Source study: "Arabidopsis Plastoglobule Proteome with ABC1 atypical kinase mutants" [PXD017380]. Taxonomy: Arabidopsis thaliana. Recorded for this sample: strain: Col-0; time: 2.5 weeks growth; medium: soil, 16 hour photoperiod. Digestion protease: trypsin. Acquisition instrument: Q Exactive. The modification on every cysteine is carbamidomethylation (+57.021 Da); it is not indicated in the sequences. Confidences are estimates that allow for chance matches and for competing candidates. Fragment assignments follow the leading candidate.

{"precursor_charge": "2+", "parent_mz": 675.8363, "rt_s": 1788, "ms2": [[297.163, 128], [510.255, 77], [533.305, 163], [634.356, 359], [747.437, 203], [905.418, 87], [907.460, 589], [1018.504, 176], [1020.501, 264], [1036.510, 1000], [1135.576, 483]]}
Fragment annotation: y5 (533.305) | y6 +T (634.356) | y7 +I (747.437) | y8 +C (907.460) | y9 +E (1036.510) | y10 +V (1135.576) | y9-18 (1018.504)
Candidates, best first:
1. NTVECITGTISR	very strong, 99%
Error: -2.1 ppm
Matched intensity: 84%
Bond coverage: 6 of 11
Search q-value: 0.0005
Protein's organism: Arabidopsis thaliana
Measured neutral mass: 1349.658 Da